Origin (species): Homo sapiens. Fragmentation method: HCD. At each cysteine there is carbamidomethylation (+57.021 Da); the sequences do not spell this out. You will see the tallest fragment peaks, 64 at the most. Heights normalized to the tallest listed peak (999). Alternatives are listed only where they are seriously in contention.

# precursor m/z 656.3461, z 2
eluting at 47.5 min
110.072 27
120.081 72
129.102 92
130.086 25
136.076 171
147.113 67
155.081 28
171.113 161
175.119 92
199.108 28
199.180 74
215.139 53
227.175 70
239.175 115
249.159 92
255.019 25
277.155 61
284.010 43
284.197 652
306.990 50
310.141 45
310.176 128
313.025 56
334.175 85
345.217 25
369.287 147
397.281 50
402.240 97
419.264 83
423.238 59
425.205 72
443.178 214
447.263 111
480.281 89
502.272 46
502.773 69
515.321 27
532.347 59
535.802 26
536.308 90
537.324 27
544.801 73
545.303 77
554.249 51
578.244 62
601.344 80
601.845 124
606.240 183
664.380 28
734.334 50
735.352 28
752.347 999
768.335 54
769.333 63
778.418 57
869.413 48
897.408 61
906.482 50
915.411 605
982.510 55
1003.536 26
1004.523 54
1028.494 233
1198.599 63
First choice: LGLLYPTEDYK, high, 99%
Modifications: none
Theoretical neutral mass: 1310.6758 Da
Precursor mass error: +1.4 ppm
Matched intensity: 65%
Protein's organism: Homo sapiens
Precursor neutral mass: 1310.678 Da
Fragment assignments:
110.072 27 [?]
120.081 72 [?]
129.102 92 [y_1-H2O]
130.086 25 [y_1-NH3]
136.076 171 [imm(Y)]
147.113 67 [y_1]
155.081 28 [?]
171.113 161 [b_2]
175.119 92 [?]
199.108 28 [int PT]
199.180 74 [int LL-CO]
215.139 53 [?]
227.175 70 [int LL]
239.175 115 [?]
249.159 92 [int LY-CO]
255.019 25 [?]
277.155 61 [int LY]
284.010 43 [?]
284.197 652 [b_3]
306.990 50 [?]
310.141 45 [?]
310.176 128 [y_2]
313.025 56 [?]
334.175 85 [?]
345.217 25 [?]
369.287 147 [a_4]
397.281 50 [b_4]
402.240 97 [?]
419.264 83 [?]
423.238 59 [?]
425.205 72 [y_3]
443.178 214 [int PTED]
447.263 111 [int GLLY]
480.281 89 [?]
502.272 46 [?]
502.773 69 [?]
515.321 27 [?]
532.347 59 [?]
535.802 26 [?]
536.308 90 [?]
537.324 27 [?]
544.801 73 [?]
545.303 77 [?]
554.249 51 [y_4]
578.244 62 [?]
601.344 80 [?]
601.845 124 [?]
606.240 183 [int PTEDY]
664.380 28 [?]
734.334 50 [y_6-H2O]
735.352 28 [?]
752.347 999 [y_6]
768.335 54 [?]
769.333 63 [?]
778.418 57 [?]
869.413 48 [?]
897.408 61 [?]
906.482 50 [?]
915.411 605 [y_7]
982.510 55 [?]
1003.536 26 [?]
1004.523 54 [?]
1028.494 233 [y_8]
1198.599 63 [y_10]